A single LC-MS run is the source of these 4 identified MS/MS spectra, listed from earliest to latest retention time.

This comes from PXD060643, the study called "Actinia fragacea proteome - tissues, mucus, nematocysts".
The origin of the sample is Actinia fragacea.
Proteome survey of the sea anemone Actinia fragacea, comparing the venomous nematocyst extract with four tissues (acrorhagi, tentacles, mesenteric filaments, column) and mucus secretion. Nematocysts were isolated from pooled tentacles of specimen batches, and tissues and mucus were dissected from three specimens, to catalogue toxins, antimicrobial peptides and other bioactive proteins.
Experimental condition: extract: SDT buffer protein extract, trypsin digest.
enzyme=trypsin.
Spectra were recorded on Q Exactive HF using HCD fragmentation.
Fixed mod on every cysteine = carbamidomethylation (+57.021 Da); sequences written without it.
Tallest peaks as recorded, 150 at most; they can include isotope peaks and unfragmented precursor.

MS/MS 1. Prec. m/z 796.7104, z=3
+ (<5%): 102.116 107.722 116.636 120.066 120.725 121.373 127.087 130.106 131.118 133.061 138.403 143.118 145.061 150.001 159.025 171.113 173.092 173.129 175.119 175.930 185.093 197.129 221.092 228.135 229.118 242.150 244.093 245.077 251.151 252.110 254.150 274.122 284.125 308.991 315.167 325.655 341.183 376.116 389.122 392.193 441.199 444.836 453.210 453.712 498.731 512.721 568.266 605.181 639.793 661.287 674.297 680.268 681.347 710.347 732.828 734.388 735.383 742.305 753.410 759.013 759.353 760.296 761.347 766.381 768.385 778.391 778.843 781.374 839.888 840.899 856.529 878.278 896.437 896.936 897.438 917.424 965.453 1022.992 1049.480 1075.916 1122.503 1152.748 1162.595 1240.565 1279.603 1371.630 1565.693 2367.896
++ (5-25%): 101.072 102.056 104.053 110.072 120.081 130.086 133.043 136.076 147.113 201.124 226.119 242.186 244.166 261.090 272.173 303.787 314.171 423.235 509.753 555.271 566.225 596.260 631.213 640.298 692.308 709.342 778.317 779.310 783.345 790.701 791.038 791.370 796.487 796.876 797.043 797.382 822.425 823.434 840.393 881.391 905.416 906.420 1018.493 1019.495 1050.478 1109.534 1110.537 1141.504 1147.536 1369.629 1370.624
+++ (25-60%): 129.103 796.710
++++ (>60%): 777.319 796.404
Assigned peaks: y1 at 147.113; y5 at 566.225; y6 at 680.268; y7 at 777.319; y8 at 905.416; y8(2+) at 453.210; y9 at 1018.493; y9(2+) at 509.753; y10 at 1147.536; y11(2+) at 639.793; y13(2+) at 732.828; y14 at 1565.693; y14(2+) at 783.345; y15(2+) at 839.888; y16(2+) at 896.437; b2 at 274.122; b5 at 596.260; b6 at 709.342; b7 at 822.425; b10 at 1109.534; b10(2+) at 555.271; b11 at 1240.565; b12 at 1369.629; y1-H2O at 129.103; y1-NH3 at 130.086; y7-NH3 at 760.296; b4-H2O at 441.199; b6-NH3 at 692.308; a5 at 568.266; a6 at 681.347; precursor-NH3(3+) at 790.701; DME internal at 376.116; PNCGSD internal at 631.213; Imm-E at 102.056; Imm-M at 104.053; Imm-H at 110.072; Imm-C(cam) at 133.043; y1-H2O 13C at 130.106; y8(2+) 13C at 453.712; y11(2+) 13C at 640.298; b6 13C at 710.347; y7 13C at 778.317; precursor-NH3(3+) 13C at 791.038; precursor-NH3(3+) 13C2 at 791.370; b7 13C at 823.434; y15(2+) 13C at 840.393; y15(2+) 13C2 at 840.899; y16(2+) 13C at 896.936; y16(2+) 13C2 at 897.438; y8 13C at 906.420; y9 13C at 1019.495; b10 13C at 1110.537; b12 13C at 1370.624; b12 13C2 at 1371.630
Proposed peptides: {"ICANHLITADMELKPNCGSDK picked at isotope +1": "99%"}

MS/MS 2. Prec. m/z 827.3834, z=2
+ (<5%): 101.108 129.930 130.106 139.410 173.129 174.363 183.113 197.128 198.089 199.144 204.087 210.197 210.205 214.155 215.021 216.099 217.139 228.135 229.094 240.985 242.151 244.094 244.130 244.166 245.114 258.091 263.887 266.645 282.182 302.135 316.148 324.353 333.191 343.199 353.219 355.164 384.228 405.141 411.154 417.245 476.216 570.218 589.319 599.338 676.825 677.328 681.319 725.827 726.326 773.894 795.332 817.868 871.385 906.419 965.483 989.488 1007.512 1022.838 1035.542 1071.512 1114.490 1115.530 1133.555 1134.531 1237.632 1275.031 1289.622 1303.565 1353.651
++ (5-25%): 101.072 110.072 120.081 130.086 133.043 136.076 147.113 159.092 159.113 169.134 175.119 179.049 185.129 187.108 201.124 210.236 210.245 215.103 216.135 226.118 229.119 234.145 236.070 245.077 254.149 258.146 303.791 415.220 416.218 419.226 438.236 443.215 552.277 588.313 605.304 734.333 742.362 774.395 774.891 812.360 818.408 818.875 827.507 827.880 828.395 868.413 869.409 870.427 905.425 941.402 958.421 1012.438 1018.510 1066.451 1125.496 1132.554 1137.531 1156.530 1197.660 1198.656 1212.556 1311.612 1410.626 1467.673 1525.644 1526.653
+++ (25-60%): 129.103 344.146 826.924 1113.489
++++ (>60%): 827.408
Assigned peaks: y1 at 147.113; y2 at 333.191; y5 at 588.313; y7 at 818.408; y8 at 965.483; y9 at 1125.496; y12 at 1410.626; y13 at 1525.644; b2 at 244.130; b9 at 1066.451; y1-H2O at 129.103; y1-NH3 at 130.086; b2-H2O at 226.118; b12-H2O at 1303.565; a1 at 101.108; a2 at 216.135; precursor-NH3(2+) at 818.875; Imm-F at 120.081; Imm-C(cam) at 133.043; Imm-W at 159.092; y1-H2O 13C at 130.106; y5 13C at 589.319; y13 13C at 1526.653
Proposed peptides: {"KN(deam)GVECFETPTGWK": "90%"}

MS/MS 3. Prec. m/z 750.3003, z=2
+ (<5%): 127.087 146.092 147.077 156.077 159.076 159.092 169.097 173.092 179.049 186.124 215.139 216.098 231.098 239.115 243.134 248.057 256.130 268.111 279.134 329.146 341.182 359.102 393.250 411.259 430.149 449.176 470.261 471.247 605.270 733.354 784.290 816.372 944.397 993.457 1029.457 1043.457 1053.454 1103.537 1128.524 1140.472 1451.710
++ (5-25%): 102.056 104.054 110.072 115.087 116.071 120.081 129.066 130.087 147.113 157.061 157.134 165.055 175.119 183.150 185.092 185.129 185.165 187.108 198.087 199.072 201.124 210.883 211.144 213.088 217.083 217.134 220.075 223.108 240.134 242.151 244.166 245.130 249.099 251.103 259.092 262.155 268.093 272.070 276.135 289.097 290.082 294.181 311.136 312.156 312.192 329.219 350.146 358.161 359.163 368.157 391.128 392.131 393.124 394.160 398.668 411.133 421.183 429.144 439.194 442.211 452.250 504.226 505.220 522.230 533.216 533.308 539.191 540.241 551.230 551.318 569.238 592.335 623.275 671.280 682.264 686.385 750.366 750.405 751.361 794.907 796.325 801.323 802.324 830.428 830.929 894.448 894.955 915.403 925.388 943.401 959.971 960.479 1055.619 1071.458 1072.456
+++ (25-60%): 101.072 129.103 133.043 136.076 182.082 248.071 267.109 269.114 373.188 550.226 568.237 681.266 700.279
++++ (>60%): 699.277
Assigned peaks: y1 at 182.082; y2 at 269.114; y3 at 429.144; y6 at 801.323; b2 at 267.109; b3 at 368.157; b4 at 439.194; b5 at 568.237; b6 at 699.277; b6(2+) at 350.146; b7 at 796.325; b7(2+) at 398.668; b8 at 943.401; b9 at 1071.458; y2-H2O at 251.103; y3-H2O at 411.133; y4-H2O at 539.191; b2-H2O at 249.099; b4-H2O at 421.183; b5-H2O at 550.226; b6-H2O at 681.266; b8-H2O at 925.388; b9-H2O at 1053.454; a1 at 102.056; a2 at 239.115; a5 at 540.241; a6 at 671.280; a8 at 915.403; a9 at 1043.457; TA internal at 173.092; PF-CO internal at 217.134; CS-CO internal at 220.075; PF internal at 245.130; CS internal at 248.071; FQ internal at 276.135; QC internal at 289.097; PFQ internal at 373.188; MPFQ internal at 504.226; PFQC internal at 533.216; Imm-Q at 101.072; Imm-M at 104.054; Imm-H at 110.072; Imm-F at 120.081; Imm-C(cam) at 133.043; Imm-Y at 136.076; b2 13C at 268.111; y3 13C at 430.149; b5-H2O 13C at 551.230; b5 13C at 569.238; b6-H2O 13C at 682.264; b6 13C at 700.279; y6 13C at 802.324; b8 13C at 944.397; b9 13C at 1072.456
Proposed peptides: {"EHTAEMPFQCSY": "99%"}

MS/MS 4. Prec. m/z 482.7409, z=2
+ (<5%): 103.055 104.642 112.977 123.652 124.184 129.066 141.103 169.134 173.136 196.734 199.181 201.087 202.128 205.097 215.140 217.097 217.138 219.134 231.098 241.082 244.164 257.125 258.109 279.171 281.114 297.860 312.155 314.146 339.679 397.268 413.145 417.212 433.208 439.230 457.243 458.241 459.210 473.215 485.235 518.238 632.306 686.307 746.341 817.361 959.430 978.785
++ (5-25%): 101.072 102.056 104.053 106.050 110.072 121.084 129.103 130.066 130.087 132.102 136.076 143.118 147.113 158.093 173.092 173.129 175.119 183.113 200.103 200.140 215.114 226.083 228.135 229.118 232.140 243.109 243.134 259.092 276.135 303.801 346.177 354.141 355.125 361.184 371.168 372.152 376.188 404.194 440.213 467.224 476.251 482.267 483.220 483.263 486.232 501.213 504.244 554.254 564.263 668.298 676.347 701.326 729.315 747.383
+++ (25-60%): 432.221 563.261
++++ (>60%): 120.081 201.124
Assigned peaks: y1 at 106.050; y2 at 219.134; b2 at 229.118; b3 at 376.188; b4 at 433.208; b5 at 504.244; b6 at 632.306; b7 at 746.341; b5-H2O at 486.232; b7-NH3 at 729.315; a2 at 201.124; a5 at 476.251; GAQ internal at 257.125; FGA internal at 276.135; AQN internal at 314.146; GAQN internal at 371.168; FGAQ internal at 404.194; Imm-Q at 101.072; Imm-F at 120.081; Imm-F 13C at 121.084; a2 13C at 202.128
Proposed peptides: {"DLFGAQNLS": "90%"}